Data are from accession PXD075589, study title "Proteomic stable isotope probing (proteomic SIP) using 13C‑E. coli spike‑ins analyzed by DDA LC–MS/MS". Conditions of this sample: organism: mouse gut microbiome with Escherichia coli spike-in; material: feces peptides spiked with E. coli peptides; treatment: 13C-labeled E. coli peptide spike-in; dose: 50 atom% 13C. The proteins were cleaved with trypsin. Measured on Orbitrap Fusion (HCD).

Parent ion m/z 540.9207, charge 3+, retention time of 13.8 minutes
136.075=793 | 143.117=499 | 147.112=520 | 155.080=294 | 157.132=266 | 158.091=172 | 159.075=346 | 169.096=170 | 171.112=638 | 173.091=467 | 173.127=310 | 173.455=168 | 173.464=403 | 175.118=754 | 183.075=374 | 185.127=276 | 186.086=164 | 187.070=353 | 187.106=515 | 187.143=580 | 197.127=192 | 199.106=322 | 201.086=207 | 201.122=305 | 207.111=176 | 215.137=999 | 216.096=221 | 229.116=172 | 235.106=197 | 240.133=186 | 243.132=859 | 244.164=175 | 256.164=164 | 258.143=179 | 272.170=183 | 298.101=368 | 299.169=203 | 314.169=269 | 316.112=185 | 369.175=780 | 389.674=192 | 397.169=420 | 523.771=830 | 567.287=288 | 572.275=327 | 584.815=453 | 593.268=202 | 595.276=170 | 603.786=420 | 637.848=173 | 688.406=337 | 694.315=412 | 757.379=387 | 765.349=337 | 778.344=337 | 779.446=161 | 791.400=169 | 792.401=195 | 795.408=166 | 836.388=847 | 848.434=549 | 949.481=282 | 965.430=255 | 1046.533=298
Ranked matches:
1. EADVC(cam)PTC(cam)GTNLKR (99%)
Modified residues: carbamidomethylation on C5 and carbamidomethylation on C8; Calculated mass: 1619.7396 Da; Cleavages seen: 8 of 13; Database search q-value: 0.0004; Order not fixed by the main ion series: E1-A2, G9-K13
Fragment annotation:
- 158.091: y1-NH3
- 173.091: a2
- 175.118: y1
- 183.075: b2-H2O
- 201.086: b2
- 298.101: b3-H2O
- 316.112: b3
- 397.169: b4-H2O
- 523.771: y9²⁺
- 595.276: y10-NH3²⁺
- 603.786: y10²⁺
- 688.406: y6
- 848.434: y7
- 949.481: y8
- 1046.533: y9